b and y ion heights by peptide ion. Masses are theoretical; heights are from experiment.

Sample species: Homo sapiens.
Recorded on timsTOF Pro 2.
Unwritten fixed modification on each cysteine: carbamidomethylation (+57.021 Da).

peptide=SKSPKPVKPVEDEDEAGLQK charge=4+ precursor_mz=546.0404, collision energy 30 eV
223.142 100 <y4++>
275.171 78 <y2>
388.255 90 <y3>
445.277 70 <y4>
516.314 35 <y5>
528.314 70 <b5>
645.357 21 <y6>
724.435 95 <b7>
760.384 36 <y7>
1004.453 84 <y9>

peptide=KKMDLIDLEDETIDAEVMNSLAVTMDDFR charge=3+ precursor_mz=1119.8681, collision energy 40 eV
322.187 94 <y2>
437.214 40 <y3>
503.265 59 <b4>
552.241 73 <y4>
601.310 32 <b10++>
634.801 49 <y11++>
683.282 52 <y5>
729.433 14 <b6>
772.897 36 <b13++>
784.329 94 <y6>
844.460 57 <b7>
865.930 30 <b15++>
883.398 35 <y7>
930.451 35 <b16++>
954.435 52 <y8>
979.985 27 <b17++>
1045.505 53 <b18++>
1067.519 17 <y9>
1102.527 77 <b19++>
1146.043 15 <b20++>
1154.551 53 <y10>
1202.585 57 <b21++>
1238.103 48 <b22++>
1257.572 32 <y22++>
1268.594 62 <y11>
1287.637 100 <b23++>
1338.161 37 <b24++>
1399.634 64 <y12>
1431.704 56 <b12>
1461.195 40 <b26++>
1498.703 15 <y13>
1518.708 31 <b27++>

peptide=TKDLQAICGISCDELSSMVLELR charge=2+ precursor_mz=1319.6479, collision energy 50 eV
530.330 56 <y4>
586.320 100 <b5>
657.357 27 <b6>
770.441 56 <b7>
930.471 98 <b8>
987.493 29 <b9>
1100.577 27 <b10>
1291.656 49 <y11>
1451.687 24 <y12>
1462.667 51 <b13>

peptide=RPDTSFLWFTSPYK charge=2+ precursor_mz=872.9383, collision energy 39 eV
310.176 22 <y2>
369.188 93 <b3>
407.229 74 <y3>
494.261 100 <y4>
595.309 93 <y5>
704.336 43 <b6>
817.420 19 <b7>
928.456 76 <y7>
1003.500 44 <b8>
1150.568 83 <b9>
1188.609 19 <y9>
1338.648 39 <b11>

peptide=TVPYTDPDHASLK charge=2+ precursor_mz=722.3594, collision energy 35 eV
347.229 58 <y3>
418.266 48 <y4>
555.325 97 <y5>
767.405 58 <y7>
882.432 56 <y8>
983.479 79 <y9>
1097.490 15 <b10>
1146.543 59 <y10>
1243.595 100 <y11>

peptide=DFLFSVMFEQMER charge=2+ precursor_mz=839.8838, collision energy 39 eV
263.103 61 <b2>
304.162 12 <y2>
376.187 100 <b3>
435.202 23 <y3>
523.255 23 <b4>
563.261 4 <y4>
610.287 18 <b5>
692.303 32 <y5>
709.356 15 <b6>
839.372 24 <y6>
840.396 4 <b7>
970.412 65 <y7>
987.464 25 <b8>
1069.480 17 <y8>
1156.513 36 <y9>
1303.581 20 <y10>

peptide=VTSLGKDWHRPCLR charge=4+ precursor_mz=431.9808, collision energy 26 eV
512.764 47 <b9++>
512.767 76 <y7++>
545.286 54 <y4>
570.280 30 <y8++>
634.327 100 <y9++>
662.838 65 <y10++>
719.380 34 <y11++>
762.896 74 <y12++>

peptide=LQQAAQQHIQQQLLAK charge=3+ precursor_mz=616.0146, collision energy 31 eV
218.150 39 <y2>
242.150 100 <b2>
331.234 40 <y3>
370.208 41 <b3>
441.246 26 <b4>
444.318 25 <y4>
539.822 46 <y9++>
572.377 21 <y5>
573.804 46 <b10++>
637.834 70 <b11++>
640.341 19 <b6>
700.435 46 <y6>
703.399 88 <y12++>
738.918 33 <y13++>
758.405 18 <b13++>
802.947 23 <y14++>
828.494 53 <y7>
850.466 21 <b15++>
941.578 10 <y8>
1018.543 17 <b9>
1078.637 33 <y9>
1146.601 57 <b10>
1476.828 12 <y13>